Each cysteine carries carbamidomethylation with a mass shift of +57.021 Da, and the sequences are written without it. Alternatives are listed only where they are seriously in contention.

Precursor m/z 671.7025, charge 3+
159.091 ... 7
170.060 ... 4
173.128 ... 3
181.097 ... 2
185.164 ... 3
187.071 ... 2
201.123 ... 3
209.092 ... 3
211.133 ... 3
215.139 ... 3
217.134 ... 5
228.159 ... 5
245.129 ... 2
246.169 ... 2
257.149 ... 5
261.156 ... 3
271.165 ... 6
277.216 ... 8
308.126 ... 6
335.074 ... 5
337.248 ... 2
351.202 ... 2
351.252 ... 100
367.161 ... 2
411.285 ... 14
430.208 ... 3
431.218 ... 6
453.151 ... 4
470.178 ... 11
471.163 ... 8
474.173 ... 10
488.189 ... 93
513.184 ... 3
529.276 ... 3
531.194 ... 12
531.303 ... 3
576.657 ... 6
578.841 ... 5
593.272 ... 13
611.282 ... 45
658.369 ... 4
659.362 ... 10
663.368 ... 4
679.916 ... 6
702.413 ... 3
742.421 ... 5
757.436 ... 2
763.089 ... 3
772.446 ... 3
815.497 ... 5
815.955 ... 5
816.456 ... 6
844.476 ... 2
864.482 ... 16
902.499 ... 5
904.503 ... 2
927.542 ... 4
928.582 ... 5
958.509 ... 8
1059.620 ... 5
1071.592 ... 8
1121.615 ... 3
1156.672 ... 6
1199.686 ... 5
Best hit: ADVPFGQVKLGEIGAWLGR (probable, 90%)
Mods: none | Elemental formula: C93H145N25O25 | Precursor error: +0.7 ppm | Matched intensity: 15% | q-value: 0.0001
Fragment assignments:
864.482  y16++
659.362  y6
958.509  y9
1071.592  y10
159.091  imm W
576.657  y16+++
816.456  y15++ iso1
742.421  y14++
1199.686  y11
815.955  y15++
772.446  y7
531.303  y4
187.071  b2
Probably co-isolated: WPMLIQTLVNK, charge 2, m/z 671.88; its peaks: y2 261.156, y6 702.413, y7 815.497, y8 928.582, y9 1059.620, y10 1156.672

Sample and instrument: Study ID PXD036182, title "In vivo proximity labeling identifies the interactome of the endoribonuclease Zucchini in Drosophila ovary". The sample analysed here came from Drosophila melanogaster. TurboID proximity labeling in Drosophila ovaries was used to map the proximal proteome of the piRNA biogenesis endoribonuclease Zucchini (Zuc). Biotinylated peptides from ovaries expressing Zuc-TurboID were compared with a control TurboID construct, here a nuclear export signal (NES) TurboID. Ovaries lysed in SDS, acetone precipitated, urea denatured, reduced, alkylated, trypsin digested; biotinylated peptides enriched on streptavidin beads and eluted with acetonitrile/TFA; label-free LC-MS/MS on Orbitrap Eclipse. Sample conditions: material: ovary; genotype: transgenic Zucchini-TurboID; treatment: bait: Zucchini-TurboID; extract: streptavidin-enriched biotinylated peptides. The proteins underwent trypsin digestion. Spectra were recorded on Orbitrap Eclipse using HCD fragmentation.